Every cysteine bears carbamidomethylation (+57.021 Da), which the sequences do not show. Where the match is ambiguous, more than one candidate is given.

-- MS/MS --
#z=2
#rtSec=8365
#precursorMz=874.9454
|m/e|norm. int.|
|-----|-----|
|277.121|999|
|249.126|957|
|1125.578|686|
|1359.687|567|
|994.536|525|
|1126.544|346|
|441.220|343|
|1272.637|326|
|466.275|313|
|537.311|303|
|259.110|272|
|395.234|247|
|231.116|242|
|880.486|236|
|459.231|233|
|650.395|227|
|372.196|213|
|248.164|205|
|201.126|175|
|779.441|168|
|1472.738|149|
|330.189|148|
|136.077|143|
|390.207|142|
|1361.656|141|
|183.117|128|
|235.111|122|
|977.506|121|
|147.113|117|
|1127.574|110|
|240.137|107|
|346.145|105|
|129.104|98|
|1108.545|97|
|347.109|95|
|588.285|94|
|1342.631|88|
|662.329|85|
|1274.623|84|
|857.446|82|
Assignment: EFLSFMNTELAAFTK
Certainty: very strong
Elemental formula: C81H121N17O24S
Monoisotopic mass: 1747.8491 Da
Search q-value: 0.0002
From protein: Protein S100-A11 (S100A11, P31949)
Species: Homo sapiens
Precursor neutral mass: 1747.876 Da
Identified fragments: y1-H2O at 129.104; y1 at 147.113; int. LS-H2O at 183.117; int. LS at 201.126; int. SF at 235.111; y2 at 248.164; a2 at 249.126; b2-H2O at 259.110; b2 at 277.121; b3-H2O at 372.196; b3 at 390.207; y3 at 395.234; b4-H2O at 459.231; y4 at 466.275; y5 at 537.311; y6 at 650.395; y7 at 779.441; y8 at 880.486; y9-NH3 at 977.506; y9 at 994.536; y10-NH3 at 1108.545; y10 at 1125.578; y11 at 1272.637; y12 at 1359.687

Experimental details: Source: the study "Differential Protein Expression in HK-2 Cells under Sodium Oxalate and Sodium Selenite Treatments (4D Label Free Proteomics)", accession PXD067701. Source species: Homo sapiens. Recorded for this sample: strain: HK-2; material: cells; treatment: sodium oxalate. Protease used: trypsin. Spectra were acquired by HCD fragmentation; the instrument was Q Exactive.